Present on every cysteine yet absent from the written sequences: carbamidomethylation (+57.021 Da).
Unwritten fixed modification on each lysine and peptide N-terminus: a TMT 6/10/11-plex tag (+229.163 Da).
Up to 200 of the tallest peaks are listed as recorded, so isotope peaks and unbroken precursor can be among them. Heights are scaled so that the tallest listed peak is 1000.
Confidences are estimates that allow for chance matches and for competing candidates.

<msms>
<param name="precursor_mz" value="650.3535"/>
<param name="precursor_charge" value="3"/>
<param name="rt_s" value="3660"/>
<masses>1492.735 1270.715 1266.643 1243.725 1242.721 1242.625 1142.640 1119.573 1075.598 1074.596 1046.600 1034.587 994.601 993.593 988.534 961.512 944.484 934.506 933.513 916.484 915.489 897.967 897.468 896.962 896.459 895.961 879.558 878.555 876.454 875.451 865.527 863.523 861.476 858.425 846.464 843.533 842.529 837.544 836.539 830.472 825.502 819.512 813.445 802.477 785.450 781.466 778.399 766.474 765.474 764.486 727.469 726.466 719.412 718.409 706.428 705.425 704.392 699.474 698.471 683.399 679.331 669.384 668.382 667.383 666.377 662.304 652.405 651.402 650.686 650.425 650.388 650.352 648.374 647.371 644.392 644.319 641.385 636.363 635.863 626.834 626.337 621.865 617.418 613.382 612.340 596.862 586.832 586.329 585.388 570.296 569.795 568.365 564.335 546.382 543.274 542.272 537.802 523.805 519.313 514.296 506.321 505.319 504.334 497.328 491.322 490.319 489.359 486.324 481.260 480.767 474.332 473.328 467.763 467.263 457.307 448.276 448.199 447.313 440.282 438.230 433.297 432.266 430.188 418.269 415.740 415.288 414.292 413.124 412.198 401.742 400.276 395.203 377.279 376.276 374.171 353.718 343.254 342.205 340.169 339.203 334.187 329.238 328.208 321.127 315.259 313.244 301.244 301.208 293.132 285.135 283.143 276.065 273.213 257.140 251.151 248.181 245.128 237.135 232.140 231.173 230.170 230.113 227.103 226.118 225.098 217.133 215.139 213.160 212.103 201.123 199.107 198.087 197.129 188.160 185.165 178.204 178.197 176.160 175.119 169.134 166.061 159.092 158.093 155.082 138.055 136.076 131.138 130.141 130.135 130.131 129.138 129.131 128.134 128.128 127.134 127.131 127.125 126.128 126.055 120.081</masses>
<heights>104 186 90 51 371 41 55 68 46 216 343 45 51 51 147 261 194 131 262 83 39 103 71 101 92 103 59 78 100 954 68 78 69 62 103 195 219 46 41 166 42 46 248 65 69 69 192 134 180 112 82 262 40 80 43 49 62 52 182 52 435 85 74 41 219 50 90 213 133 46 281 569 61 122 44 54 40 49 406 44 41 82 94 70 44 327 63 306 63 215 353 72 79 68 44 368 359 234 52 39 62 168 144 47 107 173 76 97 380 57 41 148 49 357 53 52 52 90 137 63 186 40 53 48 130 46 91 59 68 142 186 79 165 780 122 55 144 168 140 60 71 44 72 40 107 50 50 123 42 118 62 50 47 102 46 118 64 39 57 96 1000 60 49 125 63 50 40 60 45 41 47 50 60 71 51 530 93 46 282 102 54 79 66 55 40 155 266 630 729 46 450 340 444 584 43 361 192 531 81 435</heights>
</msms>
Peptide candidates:
  ARPEFMLPVHFYGR | 99%
Modifications: only the fixed ones | Monoisotopic mass: 1948.0344 Da | Matched intensity: 56% | Cleavages seen: 12 of 13 | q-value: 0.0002 | Organism: Mus musculus | Observed mass: 1948.039 Da | Order not fixed by the main ion series: P3-E4
Peak labels: immonium F 120.081; reporter 126.128; reporter 127.125; reporter 127.131; reporter 127.134; reporter 128.128; reporter 128.134; reporter 129.131; reporter 129.138; reporter 130.131; reporter 130.135; reporter 130.141; reporter 131.138; immonium Y 136.076; y1-17 158.093; internal-PV-28 169.134; y1 175.119; internal-PV 197.129; internal-PE-28 199.107; internal-PE 227.103; cleaved tag 230.170; cleaved tag iso1 231.173; y2 232.140; internal-VH 237.135; internal-HF-28 257.140; a1 273.213; internal-HF 285.135; b1 301.208; internal-PVH 334.187; y5(2+) 340.169; b4(2+) 342.205; internal-PEF 374.171; y3 395.203; b5(2+) 415.740; y7(2+) 438.230; b2-17 440.282; internal-HFY 448.199; b2 457.307; b6(2+) 481.260; b7(2+) 537.802; y4 542.272; y4 iso1 543.274; b8(2+) 586.329; b8(2+) iso1 586.832; b9(2+) 635.863; b9(2+) iso1 636.363; internal-PVHFY 644.319; prec(3+) 650.352; prec(3+) iso1 650.686; y5-17 662.304; b4-17 666.377; b4-17 iso1 667.383; y5 679.331; b4 683.399; b10(2+) 704.392; y6 778.399; a5 802.477; b5-17 813.445; b5 830.472; y7-17 858.425; y7 875.451; y7 iso1 876.454; a6 933.513; b6-17 944.484; b6 961.512; y8 988.534; a7 1046.600; b7 1074.596; b7 iso1 1075.598; y9 1119.573; a9 1242.721; a9 iso1 1243.725; y10 1266.643; b9 1270.715; y12 1492.735

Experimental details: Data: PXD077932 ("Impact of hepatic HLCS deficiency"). The analysed material came from Mus musculus. Experimental condition: run type: fraction series; material: liver; genotype: Hlcs floxed; time: 24 h fasted; tmt mix: eGFP-injected control and iCre-injected Hlcs liver knockout; fraction: 11. Protein digestion was performed with trypsin. The mass spectrometer used was Orbitrap Fusion Lumos, with HCD as the fragmentation method.